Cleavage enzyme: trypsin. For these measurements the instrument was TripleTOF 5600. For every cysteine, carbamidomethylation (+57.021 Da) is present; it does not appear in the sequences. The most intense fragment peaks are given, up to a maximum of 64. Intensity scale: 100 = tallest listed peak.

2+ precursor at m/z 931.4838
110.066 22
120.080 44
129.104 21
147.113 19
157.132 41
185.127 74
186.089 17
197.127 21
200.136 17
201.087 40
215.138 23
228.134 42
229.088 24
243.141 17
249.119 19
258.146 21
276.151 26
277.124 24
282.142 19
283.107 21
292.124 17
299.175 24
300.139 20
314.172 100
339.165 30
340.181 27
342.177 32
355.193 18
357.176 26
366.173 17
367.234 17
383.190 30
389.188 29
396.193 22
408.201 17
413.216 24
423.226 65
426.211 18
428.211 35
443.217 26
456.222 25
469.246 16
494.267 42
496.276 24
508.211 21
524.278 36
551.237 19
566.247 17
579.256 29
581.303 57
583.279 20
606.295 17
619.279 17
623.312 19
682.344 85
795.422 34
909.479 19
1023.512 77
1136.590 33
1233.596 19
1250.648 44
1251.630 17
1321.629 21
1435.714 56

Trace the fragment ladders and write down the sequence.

The 2+ precursor ion, m/z 931.4838, has neutral mass 1860.953 Da.

y series | from C-terminus | start H2O + H+ (19.018):
y1 147.113: +128.095 = K
y2 276.151: +129.038 = E
y3 423.226: +147.075 = F
y4 494.267: +71.041 = A
y5 581.303: +87.036 = S
y6 682.344: +101.041 = T
y7 795.422: +113.078 = L/I
y8 909.479: +114.057 = N
y9 1023.512: +114.033 = N
y10 1136.590: +113.078 = L/I
y11 1250.648: +114.058 = N
y13 1435.714: +185.066 = a gap, perhaps A + N, or G + Q
Last y ion to whole peptide (MH+): 426.25 = a stretch that the mass alone does not identify

b ions: N-terminus first, starting mass one proton (1.007):
b2 185.127: +184.120 = a gap, perhaps A + L/I
b3 314.172: +129.045 = E

Joining the ladders at b 314.172 and y 1435.714: 113.08 = L/I

Partial sequence: [gap 184.120]EL[gap 185.066]NLNNLTSAFEK. I and L are not distinguished.

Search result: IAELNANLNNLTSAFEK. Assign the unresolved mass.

IA accounts for the 184.120 gap (calc. 184.121).
NA accounts for the 185.066 gap (calc. 185.080).
The whole peptide comes to 1860.958 Da, against 1860.953 measured.

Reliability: 99%
Interpreted peaks: [(120.080, "imm. F"), (129.104, "y1-H2O"), (147.113, "y1"), (157.132, "a2"), (185.127, "b2"), (186.089, "int NA"), (197.127, "int LT-H2O"), (201.087, "int AE"), (215.138, "int LT"), (228.134, "int LN"), (258.146, "y2-H2O"), (276.151, "y2"), (314.172, "b3"), (339.165, "int ELN-H2O"), (342.177, "int NLN"), (357.176, "int ELN"), (413.216, "int LNAN"), (423.226, "y3"), (456.222, "int NLNN"), (494.267, "y4"), (524.278, "b5-NH3"), (581.303, "y5"), (682.344, "y6"), (795.422, "y7"), (909.479, "y8"), (1023.512, "y9"), (1136.590, "y10"), (1233.596, "y11-NH3"), (1250.648, "y11"), (1435.714, "y13")]